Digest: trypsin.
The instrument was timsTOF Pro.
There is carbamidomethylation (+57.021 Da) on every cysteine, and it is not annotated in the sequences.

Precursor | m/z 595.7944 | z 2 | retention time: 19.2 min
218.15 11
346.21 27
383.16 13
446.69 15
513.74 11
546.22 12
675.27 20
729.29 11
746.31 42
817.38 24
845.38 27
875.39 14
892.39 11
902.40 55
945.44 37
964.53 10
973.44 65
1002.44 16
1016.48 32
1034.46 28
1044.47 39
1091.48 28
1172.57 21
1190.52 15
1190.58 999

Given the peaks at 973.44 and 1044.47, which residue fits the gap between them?
The distance between the peaks is 71.03, which fits the residue mass of alanine (A), 71.04.

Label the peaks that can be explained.
m/z 218.15: y2+ +AK
m/z 346.21: y4+ +GA
m/z 964.53: y9+
m/z 383.16: b3+ +(pyro)-QDR
m/z 546.22: b4+ +Y
m/z 675.27: b5+ +E
m/z 746.31: b6+ +A
m/z 845.38: b7+ +V
m/z 902.40: b8+ +G
m/z 973.44: b9+ +A
m/z 1044.47: b10+ +A
m/z 729.29: b6-NH3+
m/z 513.74: b10-H2O++
m/z 817.38: a7+
m/z 945.44: a9+
m/z 1016.48: a10+
m/z 1190.58: precursor+

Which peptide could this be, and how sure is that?
* (pyro)-QDRYEAVGAAK	secure, 99%

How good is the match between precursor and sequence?
By calculation the m/z is 595.7937, which means an error of +1.3 ppm.

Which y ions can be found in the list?
y2, y4 and y9.

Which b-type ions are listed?
b3, b4, b5, b6, b7, b8, b9 and b10.